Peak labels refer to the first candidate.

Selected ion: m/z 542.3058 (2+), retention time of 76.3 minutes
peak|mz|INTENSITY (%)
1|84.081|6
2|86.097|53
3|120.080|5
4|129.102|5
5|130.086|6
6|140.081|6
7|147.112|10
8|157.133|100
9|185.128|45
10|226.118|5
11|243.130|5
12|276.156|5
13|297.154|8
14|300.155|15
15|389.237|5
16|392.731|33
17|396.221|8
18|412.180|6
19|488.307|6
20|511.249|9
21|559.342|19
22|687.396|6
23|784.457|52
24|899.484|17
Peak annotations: y1 +K = 147.11 | y2 +E = 276.16 | y3 +L = 389.24 | y4 +V = 488.31 | y5 +A = 559.34 | y6 +Q = 687.40 | y7 +P = 784.46 | y7++ = 392.73 | y8 +D = 899.48 | b2 +AL = 185.13 | b3 +D = 300.16 | y1-H2O = 129.10 | y1-NH3 = 130.09 | a2 = 157.13 | int(PQ) = 226.12 | int(PQA) = 297.15 | int(PQAV) = 396.22 | int(DPQA) = 412.18 | immonium K-NH3 = 84.08 | immonium L/I = 86.10
First choice: ALDPQAVLEK
Certainty: 99%
Not ruled out: nothing close
Modifications: none
Calculated monoisotopic mass: 1082.5972 Da
Precursor error: -0.1 ppm
Intensity explained: 94%
Backbone bonds with an ion: 8 of 9
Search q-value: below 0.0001
From protein: Putative copper chaperone (Atx1, Q9FYV4)
Location: 48-57
Protein's organism: Chlamydomonas reinhardtii
Neutral mass: 1082.597 Da
Order taken from the database: A1-L2

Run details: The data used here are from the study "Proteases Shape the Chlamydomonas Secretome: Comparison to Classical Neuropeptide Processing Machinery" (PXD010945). The analysed material came from Chlamydomonas reinhardtii. The sample: material: soluble secretome of mating gametes; extract: SDS-PAGE gel slice, tryptic digest. The proteins had been digested by trypsin. Acquired on Orbitrap Fusion.